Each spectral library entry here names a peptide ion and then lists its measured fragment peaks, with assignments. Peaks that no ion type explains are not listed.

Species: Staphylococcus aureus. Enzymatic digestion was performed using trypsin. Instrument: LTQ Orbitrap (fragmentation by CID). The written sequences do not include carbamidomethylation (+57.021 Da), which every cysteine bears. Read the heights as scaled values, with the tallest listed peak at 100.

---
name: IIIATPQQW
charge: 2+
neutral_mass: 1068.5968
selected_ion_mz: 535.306
peak_list:
- [205.10, 3, "y1"]
- [333.16, 3, "y2"]
- [340.26, 4, "b3"]
- [411.30, 15, "b4"]
- [494.33, 7, "b5-H2O"]
- [512.34, 88, "b5"]
- [526.30, 30, "prec-H2O(2+)"]
- [558.27, 100, "y4"]
- [659.31, 19, "y5"]
- [730.35, 8, "y6"]
- [737.45, 5, "b7"]
- [843.44, 6, "y7"]
- [865.52, 11, "b8"]
Probability: 99%

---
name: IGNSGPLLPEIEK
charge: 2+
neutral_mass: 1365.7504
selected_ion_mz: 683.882
peak_list:
- [258.14, 1, "y2-H2O"]
- [276.16, 2, "y2"]
- [285.16, 2, "b3"]
- [354.18, 2, "b4-H2O"]
- [372.19, 3, "b4"]
- [389.24, 3, "y3"]
- [411.20, 4, "b5-H2O"]
- [412.18, 3, "b5-NH3"]
- [429.21, 4, "b5"]
- [469.78, 2, "y8(2+)"]
- [509.24, 2, "b6-NH3"]
- [589.82, 4, "y11-H2O(2+)"]
- [597.32, 2, "y5-H2O"]
- [598.83, 4, "y11(2+)"]
- [615.34, 100, "y5"]
- [618.34, 2, "y12-H2O(2+)"]
- [621.34, 4, "b7-H2O"]
- [622.32, 9, "b7-NH3"]
- [627.34, 2, "y12(2+)"]
- [639.35, 3, "b7"]
- [674.88, 8, "prec-H2O(2+)"]
- [724.44, 1, "a8"]
- [728.42, 21, "y6"]
- [734.42, 12, "b8-H2O"]
- [735.41, 45, "b8-NH3"]
- [752.43, 11, "b8"]
- [841.50, 3, "y7"]
- [938.56, 57, "y8"]
- [978.53, 3, "b10"]
- [995.58, 33, "y9"]
- [1064.60, 1, "y10-H2O"]
- [1074.59, 2, "b11-NH3"]
- [1082.61, 12, "y10"]
- [1091.61, 3, "b11"]
- [1196.65, 1, "y11"]
- [1203.63, 1, "b12-NH3"]
- [1220.65, 3, "b12"]
- [1253.67, 2, "y12"]
Probability: 99%

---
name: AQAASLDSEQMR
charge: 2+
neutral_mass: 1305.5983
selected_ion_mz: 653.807
peak_list:
- [200.10, 9, "b2"]
- [271.14, 22, "b3"]
- [306.16, 8, "y2"]
- [342.18, 13, "b4"]
- [429.21, 11, "b5"]
- [434.22, 18, "y3"]
- [524.28, 13, "b6-H2O"]
- [542.29, 22, "b6"]
- [545.25, 10, "y4-H2O"]
- [554.26, 15, "y10(2+)"]
- [563.26, 12, "y4"]
- [609.28, 4, "y11-H2O(2+)"]
- [618.28, 19, "y11(2+)"]
- [644.80, 62, "prec-H2O(2+)"]
- [650.29, 7, "y5"]
- [744.35, 5, "b8"]
- [765.32, 91, "y6"]
- [855.38, 5, "b9-H2O"]
- [873.39, 9, "b9"]
- [878.40, 53, "y7"]
- [947.42, 6, "y8-H2O"]
- [965.43, 100, "y8"]
- [1001.45, 9, "b10"]
- [1018.46, 5, "y9-H2O"]
- [1036.47, 53, "y9"]
- [1089.50, 7, "y10-H2O"]
- [1107.51, 95, "y10"]
- [1114.49, 4, "b11-H2O"]
- [1132.49, 11, "b11"]
Probability: 99%